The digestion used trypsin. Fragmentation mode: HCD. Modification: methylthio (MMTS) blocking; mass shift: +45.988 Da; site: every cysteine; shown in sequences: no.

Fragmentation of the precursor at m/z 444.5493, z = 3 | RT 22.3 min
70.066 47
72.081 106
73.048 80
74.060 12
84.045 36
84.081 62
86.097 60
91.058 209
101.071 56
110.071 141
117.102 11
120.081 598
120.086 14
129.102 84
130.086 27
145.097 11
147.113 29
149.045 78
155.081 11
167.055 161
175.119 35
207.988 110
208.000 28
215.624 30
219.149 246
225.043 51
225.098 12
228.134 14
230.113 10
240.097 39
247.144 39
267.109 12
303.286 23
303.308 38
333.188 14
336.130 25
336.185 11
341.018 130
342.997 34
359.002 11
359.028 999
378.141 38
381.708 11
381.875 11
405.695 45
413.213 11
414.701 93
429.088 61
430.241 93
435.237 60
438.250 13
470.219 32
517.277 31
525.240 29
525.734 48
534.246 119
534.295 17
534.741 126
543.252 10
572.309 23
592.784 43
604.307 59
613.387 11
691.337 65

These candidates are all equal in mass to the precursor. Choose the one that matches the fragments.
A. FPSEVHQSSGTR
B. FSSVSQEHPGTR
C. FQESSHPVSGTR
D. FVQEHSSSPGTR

Answer: D, FVQEHSSSPGTR.

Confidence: near certain
Ions assigned: 175.119 (y1), 333.188 (y3), 430.241 (y4), 215.624 (y4(2+)), 517.277 (y5), 604.307 (y6), 691.337 (y7), 414.701 (y8(2+)), 543.252 (y10(2+)), 592.784 (y11(2+)), 247.144 (b2), 413.213 (y4-17), 405.695 (y8-18(2+)), 470.219 (y9-18(2+)), 534.246 (y10-18(2+)), 534.741 (y10-17(2+)), 219.149 (a2), 155.081 (int(PG)), 225.098 (int(HS)), 228.134 (int(VQ)), 267.109 (int(EH)), 70.066 (P immonium), 72.081 (V immonium), 74.060 (T immonium), 84.045 (E-18 immonium), 101.071 (Q immonium), 110.071 (H immonium), 120.081 (F immonium)